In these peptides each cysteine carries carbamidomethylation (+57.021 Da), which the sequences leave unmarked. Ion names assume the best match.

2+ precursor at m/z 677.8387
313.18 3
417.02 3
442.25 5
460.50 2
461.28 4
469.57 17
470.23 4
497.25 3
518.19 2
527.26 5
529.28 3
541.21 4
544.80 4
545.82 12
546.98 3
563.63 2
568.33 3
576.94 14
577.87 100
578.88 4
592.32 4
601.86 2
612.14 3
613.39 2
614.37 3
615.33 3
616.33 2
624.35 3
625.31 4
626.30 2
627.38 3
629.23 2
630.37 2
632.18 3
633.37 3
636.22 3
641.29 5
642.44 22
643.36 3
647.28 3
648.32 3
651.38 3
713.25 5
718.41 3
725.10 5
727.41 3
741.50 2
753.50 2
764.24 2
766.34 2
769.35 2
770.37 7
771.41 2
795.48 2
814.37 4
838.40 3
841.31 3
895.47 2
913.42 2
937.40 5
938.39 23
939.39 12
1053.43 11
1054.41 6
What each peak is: 313.18 [y2+ +QR(+10)], 442.25 [y3+ +E], 541.21 [y4+ +V], 770.37 [y6+ +QT], 841.31 [y7+ +A], 938.39 [y8+ +P], 469.57 [y8++], 1053.43 [y9+ +D], 576.94 [y10++ +V], 713.25 [b7+], 814.37 [b8+ +T], 913.42 [b9+ +V], 625.31 [y5-NH3+], 895.47 [b9-H2O+], 642.44 [y5+ or y11++], 771.41 [y6+ isotope], 939.39 [y8+ isotope], 1054.41 [y9+ isotope]
What it could be:
1) AMVDPAQTVEQR(+10) (0.99)
PTMs: a heavy SILAC label on R12
Chemical formula: C49[13C]6H93N13[15N]4O20S
Calculated monoisotopic mass: 1353.6586 Da
Explained intensity: 37%
Backbone bonds with an ion: 9 of 11
From protein: Carnitine O-palmitoyltransferase 1, liver isoform (CPT1A, P50416)
Organism: Homo sapiens
Neutral mass: 1353.663 Da
Residues the ladder does not order: A1-M2, Q11-R12

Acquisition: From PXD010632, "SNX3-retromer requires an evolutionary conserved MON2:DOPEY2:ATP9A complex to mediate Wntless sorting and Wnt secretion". The sample under study is from Homo sapiens. Sample details: strain: RPE-1; material: cell lysate; extract: GFP nanotrap immunoprecipitation; silac channels: GFP (light), GFP-SNX3 (medium), GFP-SNX12 (heavy). Digestion protease: trypsin. Spectra were acquired by CID fragmentation; the instrument was LTQ Orbitrap Velos. Fragment masses are of low resolution, good to about 0.5 m/z.